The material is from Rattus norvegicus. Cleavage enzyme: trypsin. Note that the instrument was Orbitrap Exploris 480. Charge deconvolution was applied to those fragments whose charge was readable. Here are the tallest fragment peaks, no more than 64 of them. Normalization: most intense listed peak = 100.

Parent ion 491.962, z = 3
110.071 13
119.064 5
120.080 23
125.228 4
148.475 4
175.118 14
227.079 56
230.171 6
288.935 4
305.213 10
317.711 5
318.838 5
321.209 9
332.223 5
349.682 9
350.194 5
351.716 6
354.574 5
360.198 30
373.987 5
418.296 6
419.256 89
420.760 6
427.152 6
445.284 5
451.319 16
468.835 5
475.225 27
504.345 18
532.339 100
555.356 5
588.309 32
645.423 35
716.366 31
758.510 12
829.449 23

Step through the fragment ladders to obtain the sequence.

For precursor m/z 491.962 and charge 3+: neutral mass 1472.864 Da.

y ions read from the C-terminal end; the starting point is water plus a proton (19.018):
y1 175.118: +156.100 = R
y3 360.198: +185.080 = tentatively A + N, or G + Q, order unknown
y4 475.225: +115.027 = D
y5 588.309: +113.084 = L/I
y6 716.366: +128.057 = Q
y7 829.449: +113.083 = L/I
From the final y ion to the full peptide (MH+): 644.42 = a gap, left open

From the N-terminus, the b series, with one proton (1.007) as its origin:
b1 419.256: +418.249 = N with the terminal +304.21
b2 532.339: +113.083 = L/I
b3 645.423: +113.084 = L/I
b4 758.510: +113.087 = L/I

The steps fix (tmtpro)-NLLLQLD<185.080>R, where a mass stands for residues that they leave open. Mass does not tell L from I, so L stands for either.

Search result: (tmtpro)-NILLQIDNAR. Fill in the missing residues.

185.080 Da is NA, whose residues add up to 185.080.
The whole peptide comes to 1472.864 Da, against 1472.864 measured.

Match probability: 95%
Labelled peaks: y1 = 175.118; y3 = 360.198; y4 = 475.225; y5 = 588.309; y6 = 716.366; y7 = 829.449; b1 = 419.256; b2 = 532.339; b3 = 645.423; b4 = 758.510; y6-H2O++ = 349.682; a2 = 504.345; intact tag = 305.213